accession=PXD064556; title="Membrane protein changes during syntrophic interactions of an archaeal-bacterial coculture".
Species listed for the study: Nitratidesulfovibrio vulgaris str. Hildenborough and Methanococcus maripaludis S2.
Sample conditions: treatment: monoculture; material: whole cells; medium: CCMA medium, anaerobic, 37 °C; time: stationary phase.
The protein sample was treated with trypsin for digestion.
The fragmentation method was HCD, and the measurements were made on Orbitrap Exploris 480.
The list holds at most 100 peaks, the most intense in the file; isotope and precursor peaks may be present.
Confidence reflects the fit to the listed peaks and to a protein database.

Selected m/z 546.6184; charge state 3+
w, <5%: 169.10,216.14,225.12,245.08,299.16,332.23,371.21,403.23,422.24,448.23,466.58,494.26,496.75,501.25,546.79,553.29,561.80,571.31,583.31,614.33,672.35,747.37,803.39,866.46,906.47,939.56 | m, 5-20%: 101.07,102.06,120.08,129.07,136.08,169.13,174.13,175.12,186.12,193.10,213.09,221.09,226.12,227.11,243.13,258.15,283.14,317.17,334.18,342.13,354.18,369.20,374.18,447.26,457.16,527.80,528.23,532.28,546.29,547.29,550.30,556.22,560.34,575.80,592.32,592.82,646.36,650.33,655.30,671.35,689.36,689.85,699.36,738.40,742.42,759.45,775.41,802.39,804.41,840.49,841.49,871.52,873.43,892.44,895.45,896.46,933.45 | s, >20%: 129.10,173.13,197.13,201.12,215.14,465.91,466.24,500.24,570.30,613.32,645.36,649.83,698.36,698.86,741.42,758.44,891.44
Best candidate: EIPDEDVVKIMGHR
Posterior probability: 99%
Close rivals: none in contention
Theoretical neutral mass: 1636.8243 Da | Error: +5.5 ppm | Intensity explained: 47% | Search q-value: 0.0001 | From protein: Methyl-coenzyme M reductase subunit gamma (mcrG, Q6LWZ6) | Protein positions: 33-46 | Observed mass: 1636.833 Da | Order not fixed by the main ion series: E1-I2, G12-H13
Ions assigned: y12^2+ (698.36); a2 (215.14); y12^3+ (465.91); y12^2+ isotope (698.86); y12^3+ isotope (466.24); y11^2+ (649.83); y4 (500.24); y6 (741.42); y5 (613.32); y10^2+ (592.32); int PDEDV (556.22); y7 (840.49); int PDED (457.16); y12^2+ 2nd isotope (699.36); y11^2+ isotope (650.33); a1 (102.06); b2 (243.13); int PDEDVV (655.30); y3 (369.20); int PDE (342.13); y1 (175.12); y9^2+ (527.80); y10^2+ isotope (592.82); y6 isotope (742.42); y7 isotope (841.49); y12-NH3^2+ (689.85); y10-H2O^2+ (583.31); y12^3+ 2nd isotope (466.58); y4 isotope (501.25); y8 (939.56); y5 isotope (614.33); a2 isotope (216.14); b2-H2O (225.12); y6^2+ (371.21)
Likely also present: GYILIEAANK/2 at m/z 546.31, with b2 (221.09); b3 (334.18); y4 (403.23); b4 (447.26); y5 (532.28); b5 (560.34); y6 (645.36); y7 (758.44); y8 (871.52)